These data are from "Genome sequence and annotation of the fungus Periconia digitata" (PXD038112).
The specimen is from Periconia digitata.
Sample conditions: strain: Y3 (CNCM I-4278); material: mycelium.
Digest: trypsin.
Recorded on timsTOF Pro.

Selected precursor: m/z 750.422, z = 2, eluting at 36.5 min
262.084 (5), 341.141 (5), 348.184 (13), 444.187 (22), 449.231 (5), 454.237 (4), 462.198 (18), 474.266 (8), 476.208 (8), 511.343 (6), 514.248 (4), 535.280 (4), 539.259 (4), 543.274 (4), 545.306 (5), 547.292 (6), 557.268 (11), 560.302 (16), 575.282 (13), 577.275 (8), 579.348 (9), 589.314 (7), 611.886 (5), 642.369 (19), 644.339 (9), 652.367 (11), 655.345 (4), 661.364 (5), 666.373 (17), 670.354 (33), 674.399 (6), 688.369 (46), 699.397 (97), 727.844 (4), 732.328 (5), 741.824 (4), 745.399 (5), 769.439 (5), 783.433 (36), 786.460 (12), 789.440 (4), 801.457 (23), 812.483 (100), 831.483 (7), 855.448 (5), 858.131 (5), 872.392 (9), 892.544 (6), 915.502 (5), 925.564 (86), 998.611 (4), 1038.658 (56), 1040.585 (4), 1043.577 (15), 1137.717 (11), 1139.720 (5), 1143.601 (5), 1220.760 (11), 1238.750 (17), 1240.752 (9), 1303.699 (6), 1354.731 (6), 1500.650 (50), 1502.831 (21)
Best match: TC[+57.0215]TVILIGPADLVK (0.90)
Elemental formula: C67H118N16O20S; Monoisotopic mass: 1498.8429 Da; Explained intensity: 62%; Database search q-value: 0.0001; From protein: Uncharacterized protein (PDIGIT_LOCUS12782, A0A9W4XPK6); Protein positions: 279-292
Peak labels: 812.48 -> y8 | 699.40 -> y7 | 925.56 -> y9 | 1038.66 -> y10 | 688.37 -> b6 | 783.43 -> b7-H2O | 670.35 -> b6-H2O | 801.46 -> b7 | 444.19 -> b4-H2O | 642.37 -> y6 | 462.20 -> b4 | 1238.75 -> y12 | 575.28 -> b5 | 557.27 -> b5-H2O | 1137.72 -> y11 | 1220.76 -> y12-H2O | 262.08 -> b2 | 341.14 -> GPAD internal